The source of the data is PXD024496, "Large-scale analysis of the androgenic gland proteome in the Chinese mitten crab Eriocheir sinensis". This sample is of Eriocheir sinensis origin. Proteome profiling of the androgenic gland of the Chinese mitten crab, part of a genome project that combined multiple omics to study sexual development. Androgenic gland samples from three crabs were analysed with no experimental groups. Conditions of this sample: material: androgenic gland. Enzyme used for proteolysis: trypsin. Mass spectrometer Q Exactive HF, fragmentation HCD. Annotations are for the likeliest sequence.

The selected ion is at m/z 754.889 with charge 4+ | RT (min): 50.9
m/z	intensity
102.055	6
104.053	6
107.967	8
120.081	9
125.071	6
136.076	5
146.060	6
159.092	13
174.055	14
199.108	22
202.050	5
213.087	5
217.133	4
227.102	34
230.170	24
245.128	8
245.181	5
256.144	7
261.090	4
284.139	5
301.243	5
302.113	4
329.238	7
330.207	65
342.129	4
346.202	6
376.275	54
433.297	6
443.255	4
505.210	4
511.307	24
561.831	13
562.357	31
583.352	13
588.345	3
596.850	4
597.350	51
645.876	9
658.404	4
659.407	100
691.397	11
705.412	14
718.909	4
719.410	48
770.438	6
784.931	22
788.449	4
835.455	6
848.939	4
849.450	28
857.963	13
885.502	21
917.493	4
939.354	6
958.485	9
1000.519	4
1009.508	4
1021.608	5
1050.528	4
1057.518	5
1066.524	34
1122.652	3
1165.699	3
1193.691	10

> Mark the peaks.
y1 +K[+229.1629] = 376.275, y2 +W = 562.357, y3 +P = 659.407, y3 2+ = 330.207, y4 +E = 788.449, y5 +P = 885.502, y5 2+ = 443.255, b1 +[+229.1629]-V = 329.238, b5 = 1021.608, b5 2+ = 511.307, b6 +T = 1122.652, b6 2+ = 561.831, b7 +A = 1193.691, b7 2+ = 597.350, b8 2+ +P = 645.876, b9 2+ +F = 719.410, b10 2+ +M = 784.931, b11 2+ +E = 849.450, b12 2+ +W[+31.9898] = 958.485, b14 2+ +TD = 1066.524, y4-H2O = 770.438, b7-H2O 2+ = 588.345, b14-H2O 2+ = 1057.518, a1 = 301.243, a7 = 1165.699, internal PE-CO = 199.108, internal DP = 213.087, internal PF-CO = 217.133, internal PE = 227.102, internal PF = 245.128, internal PW-CO = 256.144, internal ME = 261.090, internal PW = 284.139, internal DPE = 342.129, internal PFME = 505.210, imm. E = 102.055, imm. M = 104.053, imm. F = 120.081, imm. Y = 136.076, imm. W = 159.092, tag ion = 230.170

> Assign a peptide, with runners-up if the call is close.
[+229.1629]-VGYK[+229.1629]DTAPFMEW[+31.9898]TDPEPWK[+229.1629]
Confidence: 90%

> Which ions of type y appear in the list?
y1, y2, y3, y4 and y5.

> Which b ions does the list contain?
b1, b5, b6, b7, b8, b9, b10, b11, b12 and b14.